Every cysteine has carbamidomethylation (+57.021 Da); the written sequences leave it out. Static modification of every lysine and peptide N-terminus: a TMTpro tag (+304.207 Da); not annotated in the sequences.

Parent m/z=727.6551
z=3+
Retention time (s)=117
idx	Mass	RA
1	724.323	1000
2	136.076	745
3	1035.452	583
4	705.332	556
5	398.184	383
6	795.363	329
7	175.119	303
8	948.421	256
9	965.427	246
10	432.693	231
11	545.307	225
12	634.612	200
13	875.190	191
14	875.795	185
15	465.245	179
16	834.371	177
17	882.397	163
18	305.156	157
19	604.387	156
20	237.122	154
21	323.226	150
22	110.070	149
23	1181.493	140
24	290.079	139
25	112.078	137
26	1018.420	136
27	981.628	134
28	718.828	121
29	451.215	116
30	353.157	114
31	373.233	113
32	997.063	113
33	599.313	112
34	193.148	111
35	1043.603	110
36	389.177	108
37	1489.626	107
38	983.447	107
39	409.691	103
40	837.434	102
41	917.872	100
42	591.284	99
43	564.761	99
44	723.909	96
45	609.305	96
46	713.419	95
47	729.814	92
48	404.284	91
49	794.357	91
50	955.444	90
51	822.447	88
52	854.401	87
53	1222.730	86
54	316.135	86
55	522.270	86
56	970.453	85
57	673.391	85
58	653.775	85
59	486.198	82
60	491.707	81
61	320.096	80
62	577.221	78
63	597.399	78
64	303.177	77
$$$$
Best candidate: CGSDASTYSNECELQR
P(correct): 0.99
Other contenders: none
Molecular formula: C80[13C]7H138N24[15N]2O35S2
Calculated monoisotopic mass: 2179.9435 Da
Precursor mass error: -0.0 ppm
Explained intensity: 53%
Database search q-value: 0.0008
Source protein: Agrin (AGRN, O00468)
Species: Homo sapiens
Termini: one end was not made by the enzyme
Residues whose order the peaks leave open: E13-L14
Annotated peaks: {"imm. Y": 136.08, "y(1)": 175.12, "int. EC": 290.08, "y(2)": 303.18, "b(1)": 465.25, "b(2)": 522.27, "y(4)": 545.31, "b(3)-18": 591.28, "b(3)": 609.31, "y(5)": 705.33, "b(4)": 724.32, "b(5)": 795.36, "y(6)": 834.37, "a(6)": 854.40, "b(6)": 882.40, "y(7)": 948.42, "a(7)": 955.44, "b(7)-18": 965.43, "b(7)": 983.45, "y(8)-17": 1018.42, "y(8)": 1035.45, "y(9)-17": 1181.49}

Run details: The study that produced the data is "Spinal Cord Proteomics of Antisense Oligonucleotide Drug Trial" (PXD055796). Sample source (organism): Homo sapiens. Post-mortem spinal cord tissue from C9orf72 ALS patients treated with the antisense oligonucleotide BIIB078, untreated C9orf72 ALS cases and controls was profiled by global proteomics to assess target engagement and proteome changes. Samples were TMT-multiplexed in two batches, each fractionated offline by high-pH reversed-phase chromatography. Recorded for this sample: run type: fraction series; material: spinal cord tissue; extract: high-pH reversed-phase peptide fraction; fraction: 23. Enzymatic digestion was performed using trypsin. Measured on Orbitrap Astral (HCD).